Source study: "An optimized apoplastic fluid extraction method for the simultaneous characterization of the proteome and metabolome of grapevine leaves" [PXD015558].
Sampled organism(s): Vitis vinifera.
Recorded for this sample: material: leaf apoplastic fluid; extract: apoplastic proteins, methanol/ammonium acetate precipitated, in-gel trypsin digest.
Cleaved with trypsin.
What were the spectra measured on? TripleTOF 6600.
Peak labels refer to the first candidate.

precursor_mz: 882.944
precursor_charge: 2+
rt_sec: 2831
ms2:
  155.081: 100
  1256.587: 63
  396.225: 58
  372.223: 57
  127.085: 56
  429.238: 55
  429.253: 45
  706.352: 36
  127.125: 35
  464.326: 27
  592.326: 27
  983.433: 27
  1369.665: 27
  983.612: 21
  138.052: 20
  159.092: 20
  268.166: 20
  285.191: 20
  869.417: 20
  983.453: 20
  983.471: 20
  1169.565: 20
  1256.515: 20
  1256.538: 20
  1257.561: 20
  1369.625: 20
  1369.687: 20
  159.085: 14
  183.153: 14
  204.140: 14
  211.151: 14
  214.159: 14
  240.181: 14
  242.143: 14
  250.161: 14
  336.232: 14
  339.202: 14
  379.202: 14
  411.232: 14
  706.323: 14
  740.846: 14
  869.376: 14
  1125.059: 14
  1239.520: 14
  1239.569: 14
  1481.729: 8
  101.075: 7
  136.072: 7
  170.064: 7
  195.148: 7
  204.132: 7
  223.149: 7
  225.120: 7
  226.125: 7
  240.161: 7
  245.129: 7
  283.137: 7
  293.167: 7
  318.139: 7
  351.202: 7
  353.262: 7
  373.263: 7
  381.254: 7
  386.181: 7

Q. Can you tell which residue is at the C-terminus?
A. Lysine, written K.

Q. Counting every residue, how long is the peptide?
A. 16 residues long.

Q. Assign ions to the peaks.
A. 204.132 is y2; 372.223 is y4; 429.238 is y5; 592.326 is y6; 706.352 is y7; 869.417 is y8; 983.453 is y9; 1169.565 is y10; 1256.587 is y11; 1369.665 is y12; 155.081 is b2; 268.166 is b3; 396.225 is b4; 1239.520 is y11-NH3; 740.846 is y13-NH3^2+; 250.161 is b3-H2O; 379.202 is b4-NH3; 127.085 is a2; 283.137 is int. GPAG; 318.139 is int. YGP; 339.202 is int. PLQ; 159.092 is imm. W

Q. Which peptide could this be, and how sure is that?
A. {"GPLQISWNYNYGPAGK": "99%"}

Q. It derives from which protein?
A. chitinase (VIT_05s0094g00350, D7T2C8), residues 241 to 256 (shared; other genes: 8).

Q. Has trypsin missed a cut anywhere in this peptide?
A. No missed sites.

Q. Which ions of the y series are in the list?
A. y2, y4, y5, y6, y7, y8, y9, y10, y11 and y12.